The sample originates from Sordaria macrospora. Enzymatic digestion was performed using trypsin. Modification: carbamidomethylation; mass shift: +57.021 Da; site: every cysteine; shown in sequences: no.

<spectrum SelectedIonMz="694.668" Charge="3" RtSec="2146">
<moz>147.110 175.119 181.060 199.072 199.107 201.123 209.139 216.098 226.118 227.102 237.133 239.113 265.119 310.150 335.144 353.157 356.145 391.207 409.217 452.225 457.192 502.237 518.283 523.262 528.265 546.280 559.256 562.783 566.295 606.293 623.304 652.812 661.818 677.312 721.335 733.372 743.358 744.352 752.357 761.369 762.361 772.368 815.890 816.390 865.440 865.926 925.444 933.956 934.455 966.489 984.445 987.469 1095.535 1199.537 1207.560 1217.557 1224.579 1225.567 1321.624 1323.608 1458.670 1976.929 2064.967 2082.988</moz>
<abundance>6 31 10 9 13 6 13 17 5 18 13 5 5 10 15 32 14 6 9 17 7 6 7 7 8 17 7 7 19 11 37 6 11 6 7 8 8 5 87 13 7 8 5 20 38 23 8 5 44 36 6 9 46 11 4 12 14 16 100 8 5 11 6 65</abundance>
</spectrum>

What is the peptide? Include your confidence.
SQHVATHPEETIGEYLDR
Chance of being right: 0.99

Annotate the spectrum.
- y1, 175.119
- b2-NH3, 199.072
- int(PE-CO), 199.107
- int(HV-CO), 209.139
- b2, 216.098
- int(PE), 227.102
- int(HV), 237.133
- int(TH), 239.113
- int(ATH), 310.150
- b3-H2O, 335.144
- b3, 353.157
- int(PEE), 356.145
- int(HVAT), 409.217
- b4, 452.225
- int(PEET), 457.192
- b5, 523.262
- y4, 566.295
- b6-H2O, 606.293
- y12-NH3++, 721.335
- a7, 733.372
- b7-H2O, 743.358
- y6, 752.357
- b7, 761.369
- y14++, 815.890
- y7, 865.440
- y16-NH3++, 925.444
- y16++, 933.956
- y8, 966.489
- b9, 987.469
- y9, 1095.535
- b11-H2O, 1199.537
- y10-NH3, 1207.560
- b11, 1217.557
- y10, 1224.579
- y11, 1321.624
- y17-H2O, 1976.929

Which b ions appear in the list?
b2, b3, b4, b5, b7, b9 and b11.